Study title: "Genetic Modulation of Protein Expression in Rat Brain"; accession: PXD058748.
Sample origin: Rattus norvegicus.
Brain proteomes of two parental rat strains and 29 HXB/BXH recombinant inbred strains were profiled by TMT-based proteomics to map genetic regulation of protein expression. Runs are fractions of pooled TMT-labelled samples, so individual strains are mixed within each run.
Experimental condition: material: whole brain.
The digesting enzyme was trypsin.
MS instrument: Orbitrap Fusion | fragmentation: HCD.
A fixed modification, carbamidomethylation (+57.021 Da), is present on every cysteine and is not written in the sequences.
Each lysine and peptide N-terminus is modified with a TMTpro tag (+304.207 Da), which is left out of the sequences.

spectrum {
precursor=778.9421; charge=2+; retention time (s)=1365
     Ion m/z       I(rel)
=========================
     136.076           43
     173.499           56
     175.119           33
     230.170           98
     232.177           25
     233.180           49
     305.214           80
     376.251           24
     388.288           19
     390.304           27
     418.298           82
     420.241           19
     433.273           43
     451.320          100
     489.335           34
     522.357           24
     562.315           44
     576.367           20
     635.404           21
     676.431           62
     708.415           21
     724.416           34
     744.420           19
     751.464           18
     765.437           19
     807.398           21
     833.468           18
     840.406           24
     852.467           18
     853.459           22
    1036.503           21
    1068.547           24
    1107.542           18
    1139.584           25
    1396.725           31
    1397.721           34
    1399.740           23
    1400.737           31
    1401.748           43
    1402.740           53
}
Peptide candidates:
1. LASQEGSEK (0.99)
Chemical formula: C54[13C]14H115N13[15N]4O23
Precursor mass error: -0.4 ppm
Cleavages seen: 6 of 8
Neutral mass: 1555.870 Da
Interpreted peaks: y_1 451.320, b_1 418.298, tag ion 305.214, b_2 489.335, y_4 724.416, a_1 390.304, y_8 1139.584, y_7 1068.547, y_5 853.459, b_3 576.367, b_5 833.468